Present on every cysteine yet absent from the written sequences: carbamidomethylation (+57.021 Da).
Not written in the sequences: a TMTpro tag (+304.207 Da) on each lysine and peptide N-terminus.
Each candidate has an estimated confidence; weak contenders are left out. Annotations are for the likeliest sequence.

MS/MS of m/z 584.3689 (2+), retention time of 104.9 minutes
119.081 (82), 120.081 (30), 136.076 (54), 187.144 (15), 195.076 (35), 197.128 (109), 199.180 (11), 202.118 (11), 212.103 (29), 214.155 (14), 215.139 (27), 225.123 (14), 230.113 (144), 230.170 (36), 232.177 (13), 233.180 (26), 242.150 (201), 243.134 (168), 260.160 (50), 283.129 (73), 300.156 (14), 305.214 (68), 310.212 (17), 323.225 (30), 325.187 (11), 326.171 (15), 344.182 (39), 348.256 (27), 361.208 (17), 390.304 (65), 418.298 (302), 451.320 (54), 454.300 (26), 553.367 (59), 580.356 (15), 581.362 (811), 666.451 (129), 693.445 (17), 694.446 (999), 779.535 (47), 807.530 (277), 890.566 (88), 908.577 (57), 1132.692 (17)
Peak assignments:
  694.446 b3
  581.362 b2
  418.298 b1
  807.530 b4
  242.150 y2-H2O
  243.134 y2-NH3
  230.113 int(TQ)
  666.451 a3
  197.128 int(LT-H2O)
  890.566 b5-H2O
  305.214 whole tag
  390.304 a1
  553.367 a2
  908.577 b5
  136.076 imm(Y)
  260.160 y2
  779.535 a4
  344.182 y3-NH3
  212.103 int(TQ-H2O)
  215.139 int(LT)
  361.208 y3
  187.144 int(LT-CO)
  202.118 int(TQ-CO)
Top hit: LYLLTQL, probability 80% or IYILTQL, probability 15%
The I/L forms fit the peaks equally well.
Measured neutral mass: 1166.723 Da

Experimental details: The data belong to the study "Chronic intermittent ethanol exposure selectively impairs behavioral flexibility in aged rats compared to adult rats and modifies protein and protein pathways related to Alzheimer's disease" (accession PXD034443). Organism of origin: Rattus norvegicus. Protease for the digest: trypsin. Instrument | Q Exactive HF.